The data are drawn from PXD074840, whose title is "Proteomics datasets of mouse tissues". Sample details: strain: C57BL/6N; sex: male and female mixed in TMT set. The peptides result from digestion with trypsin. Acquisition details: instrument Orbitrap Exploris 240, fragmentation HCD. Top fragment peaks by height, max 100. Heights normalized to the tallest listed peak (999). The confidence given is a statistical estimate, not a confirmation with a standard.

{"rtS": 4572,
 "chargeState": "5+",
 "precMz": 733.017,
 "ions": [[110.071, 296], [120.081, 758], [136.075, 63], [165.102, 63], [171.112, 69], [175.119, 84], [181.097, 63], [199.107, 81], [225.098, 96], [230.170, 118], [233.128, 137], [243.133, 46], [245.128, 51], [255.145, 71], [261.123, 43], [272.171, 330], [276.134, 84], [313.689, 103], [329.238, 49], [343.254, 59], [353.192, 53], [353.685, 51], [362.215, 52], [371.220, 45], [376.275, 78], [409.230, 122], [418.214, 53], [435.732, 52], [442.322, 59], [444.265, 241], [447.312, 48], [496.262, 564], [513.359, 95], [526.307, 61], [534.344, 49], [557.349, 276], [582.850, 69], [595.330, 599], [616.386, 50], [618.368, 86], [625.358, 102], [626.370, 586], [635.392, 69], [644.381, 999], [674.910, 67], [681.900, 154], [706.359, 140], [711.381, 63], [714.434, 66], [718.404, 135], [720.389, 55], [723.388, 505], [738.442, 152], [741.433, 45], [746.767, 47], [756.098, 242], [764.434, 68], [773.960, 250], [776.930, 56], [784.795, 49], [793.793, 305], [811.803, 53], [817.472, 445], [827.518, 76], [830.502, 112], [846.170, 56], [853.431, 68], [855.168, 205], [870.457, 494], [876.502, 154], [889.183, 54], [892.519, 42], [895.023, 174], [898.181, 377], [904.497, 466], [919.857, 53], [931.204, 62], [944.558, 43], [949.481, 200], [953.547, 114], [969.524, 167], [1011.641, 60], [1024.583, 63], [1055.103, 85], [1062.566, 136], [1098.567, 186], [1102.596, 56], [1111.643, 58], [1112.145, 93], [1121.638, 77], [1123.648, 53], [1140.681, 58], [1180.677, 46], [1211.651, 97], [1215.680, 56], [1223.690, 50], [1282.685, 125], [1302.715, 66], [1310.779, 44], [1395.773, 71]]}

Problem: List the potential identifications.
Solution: [TMT6plex]-VDLSPYPTISHINK[TMT6plex]ELLALEVFQVSHPR
Assignment confidence: near certain

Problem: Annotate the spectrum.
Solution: 175.119 y1+ +R, 272.171 y2+ +P, 409.230 y3+ +H, 496.262 y4+ +S, 595.330 y5+ +V, 723.388 y6+ +Q, 870.457 y7+ +F, 435.732 y7++, 969.524 y8+ +V, 1098.567 y9+ +E, 1211.651 y10+ +L, 1282.685 y11+ +A, 1395.773 y12+ +L, 1055.103 y16++, 1111.643 y17++ +I, 1223.690 y19++ +SH, 919.857 y22+++ +PTI, 329.238 b1+ +[TMT6plex]-V, 444.265 b2+ +D, 557.349 b3+ +L, 644.381 b4+ +S, 741.433 b5+ +P, 904.497 b6+ +Y, 1102.596 b8+ +PT, 1215.680 b9+ +I, 1302.715 b10+ +S, 720.389 b11++ +H, 776.930 b12++ +I, 718.404 b15+++ +NK[TMT6plex]E, 756.098 b16+++ +L, 793.793 b17+++ +L, 817.472 b18+++ +A, 855.168 b19+++ +L, 898.181 b20+++ +E, 931.204 b21+++ +V, 255.145 y2-NH3+, 706.359 y6-NH3+, 353.192 y6-H2O++, 353.685 y6-NH3++, 853.431 y7-NH3+, 626.370 b4-H2O+, 711.381 b11-H2O++, 616.386 a4+, 876.502 a6+, 171.112 internal PT-CO, 181.097 internal PT-H2O, 199.107 internal PT, 225.098 internal SH, 233.128 internal PY-CO, 243.133 internal EL, 261.123 internal PY, 276.134 internal FQ, 714.434 internal INK[TMT6plex]E, 110.071 H immonium, 120.081 F immonium, 136.075 Y immonium, 230.170 cleaved tag, 1112.145 y17++ isotope

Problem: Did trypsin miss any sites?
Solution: The number of missed sites is 1: after K14.

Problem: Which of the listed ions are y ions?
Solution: y1, y2, y3, y4, y5, y6, y7, y8, y9, y10, y11, y12, y16, y17, y19 and y22.